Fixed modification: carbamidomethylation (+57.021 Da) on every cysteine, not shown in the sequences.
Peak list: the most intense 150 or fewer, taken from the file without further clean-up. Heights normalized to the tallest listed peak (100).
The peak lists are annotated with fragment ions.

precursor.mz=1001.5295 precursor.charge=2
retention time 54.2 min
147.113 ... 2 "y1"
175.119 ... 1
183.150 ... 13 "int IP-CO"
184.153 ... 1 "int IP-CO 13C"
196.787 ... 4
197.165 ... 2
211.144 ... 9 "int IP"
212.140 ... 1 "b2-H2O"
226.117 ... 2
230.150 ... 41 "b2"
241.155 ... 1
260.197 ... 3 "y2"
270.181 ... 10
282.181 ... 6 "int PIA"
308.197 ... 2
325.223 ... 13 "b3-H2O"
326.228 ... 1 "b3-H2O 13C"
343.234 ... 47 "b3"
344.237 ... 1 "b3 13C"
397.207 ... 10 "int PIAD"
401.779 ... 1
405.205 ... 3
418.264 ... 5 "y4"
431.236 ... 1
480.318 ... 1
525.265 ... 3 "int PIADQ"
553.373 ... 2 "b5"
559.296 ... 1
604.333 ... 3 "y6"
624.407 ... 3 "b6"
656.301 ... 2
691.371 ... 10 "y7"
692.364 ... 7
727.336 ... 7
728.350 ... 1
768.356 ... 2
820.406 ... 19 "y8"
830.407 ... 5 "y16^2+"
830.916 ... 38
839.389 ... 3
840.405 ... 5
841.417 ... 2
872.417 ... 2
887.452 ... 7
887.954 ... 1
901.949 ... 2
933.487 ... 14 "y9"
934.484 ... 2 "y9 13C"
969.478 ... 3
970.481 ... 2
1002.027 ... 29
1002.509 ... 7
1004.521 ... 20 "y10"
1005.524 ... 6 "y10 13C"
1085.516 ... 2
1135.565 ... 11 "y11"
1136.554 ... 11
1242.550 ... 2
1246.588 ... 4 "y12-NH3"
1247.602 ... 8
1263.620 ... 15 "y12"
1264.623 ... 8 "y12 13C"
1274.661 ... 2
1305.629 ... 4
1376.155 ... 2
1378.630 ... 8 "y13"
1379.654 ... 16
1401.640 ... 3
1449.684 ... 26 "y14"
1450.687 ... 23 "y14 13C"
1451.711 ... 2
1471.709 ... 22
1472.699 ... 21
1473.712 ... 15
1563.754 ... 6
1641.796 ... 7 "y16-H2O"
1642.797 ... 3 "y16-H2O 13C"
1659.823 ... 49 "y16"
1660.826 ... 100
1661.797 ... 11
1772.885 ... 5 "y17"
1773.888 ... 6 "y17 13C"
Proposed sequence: TKIPIADQMAIESGESALK
Confidence in the match: 99%
Modified residues: none
Monoisotopic mass: 2001.0452 Da
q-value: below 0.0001
Protein match: Phosphoribosylaminoimidazole carboxylase (SMACR_02914, A0A8S9A0F3)
Precursor neutral mass: 2001.044 Da

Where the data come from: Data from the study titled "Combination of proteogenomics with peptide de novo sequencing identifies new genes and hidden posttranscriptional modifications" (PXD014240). In terms of species, the sample is from Sordaria macrospora. Proteogenomics study refining the genome annotation of the model fungus Sordaria macrospora by combining database searches, six-frame translation and de novo peptide sequencing. Wild-type mycelium was grown in different media (BMM, CM, SWG) and for different times (2 to 7 days) to cover developmental and physiological states, including detection of A-to-I RNA editing events. Conditions of this sample: strain: R19027 (wild type); genotype: wild type; genome: PRJNA391581; material: mycelium; time: 7 days; medium: BMM liquid medium; method: trypsin digestion, pH 8. Protein cleavage by trypsin.